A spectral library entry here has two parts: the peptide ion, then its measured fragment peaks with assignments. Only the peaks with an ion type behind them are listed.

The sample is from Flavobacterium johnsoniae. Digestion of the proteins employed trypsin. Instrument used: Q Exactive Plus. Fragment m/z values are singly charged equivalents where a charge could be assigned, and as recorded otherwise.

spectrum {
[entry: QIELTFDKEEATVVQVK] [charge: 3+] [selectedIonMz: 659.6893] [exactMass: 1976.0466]
<147.11, 54> y1
<173.13, 15> internal-TV-CO
<187.14, 20> internal-LT-CO
<197.13, 79> internal-LT-H2O
<200.14, 28> internal-VQ-CO
<201.12, 16> internal-TV
<214.15, 63> a2
<215.14, 58> internal-LT
<224.14, 20> b2-H2O
<225.12, 26> b2-NH3
<228.13, 22> internal-VQ
<242.15, 18> b2
<243.13, 41> internal-IE
<244.13, 15> internal-DK
<246.18, 27> y2
<353.18, 18> b3-H2O
<354.17, 42> b3-NH3
<356.23, 13> y3-H2O
<357.21, 20> y3-NH3
<374.24, 12> y3
<473.31, 40> y4
<479.26, 22> b8-H2O 2+
<567.31, 17> b5-H2O
<568.30, 19> b5-NH3
<572.37, 12> y5
<673.42, 46> y6
<744.47, 35> y7
<829.40, 42> b7-H2O
<1002.54, 55> y9
<1245.66, 30> y11
<1392.73, 55> y12
<1475.76, 23> y13-H2O
<1493.78, 100> y13
<1606.86, 33> y14
<1717.90, 26> y15-H2O
<1735.91, 99> y15
}
Probability correct: 99%

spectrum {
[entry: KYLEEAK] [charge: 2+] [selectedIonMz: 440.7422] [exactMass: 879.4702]
<84.08, 100> Imm-K-NH3
<86.10, 24> Imm-L/I
<129.10, 71> y1-H2O
<130.09, 9> y1-NH3
<136.08, 9> Imm-Y
<147.11, 26> y1
<200.14, 3> y2-H2O
<218.15, 19> y2
<275.14, 2> b2-NH3
<292.16, 3> b2
<347.19, 5> y3
<476.23, 6> y4
<589.32, 21> y5
<752.38, 48> y6
<880.48, 31> parent
}
Probability correct: 99%

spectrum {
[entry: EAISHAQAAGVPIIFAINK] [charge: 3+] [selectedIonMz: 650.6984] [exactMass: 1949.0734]
<147.11, 5> y1
<173.09, 5> a2
<183.15, 30> internal-PI-CO
<197.13, 4> internal-VP
<201.09, 3> b2
<211.14, 22> internal-PI
<261.16, 15> y2
<324.23, 7> internal-PII
<332.20, 5> internal-IFA
<360.18, 5> b7-H2O 2+
<374.24, 7> y3
<395.70, 3> b8-H2O 2+
<445.28, 8> y4
<471.30, 3> internal-PIIF
<520.25, 3> b5-H2O
<542.33, 15> internal-PIIFA
<591.30, 4> b6-H2O
<592.35, 25> y5
<609.30, 5> b6
<655.42, 4> internal-PIIFAI
<705.43, 38> y6
<719.35, 8> b7-H2O
<737.36, 9> b7
<790.39, 15> b8-H2O
<808.39, 13> b8
<818.52, 11> y7
<861.42, 5> b9-H2O
<879.43, 5> b9
<915.57, 100> y8
<918.44, 18> b10-H2O
<936.45, 65> b10
<1007.53, 8> a11
<1017.51, 9> b11-H2O
<1035.52, 25> b11
}
Probability correct: 99%

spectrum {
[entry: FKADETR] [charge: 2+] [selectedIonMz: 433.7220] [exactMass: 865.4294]
<84.08, 37> Imm-K-NH3
<120.08, 25> Imm-F
<175.12, 3> y1
<259.14, 5> b2-NH3
<276.17, 32> b2
<351.67, 8> y6-NH3 2+
<360.19, 32> y6 2+
<405.21, 13> y3
<520.24, 11> y4
<591.27, 100> b5
<719.36, 4> y6
}
Probability correct: 99%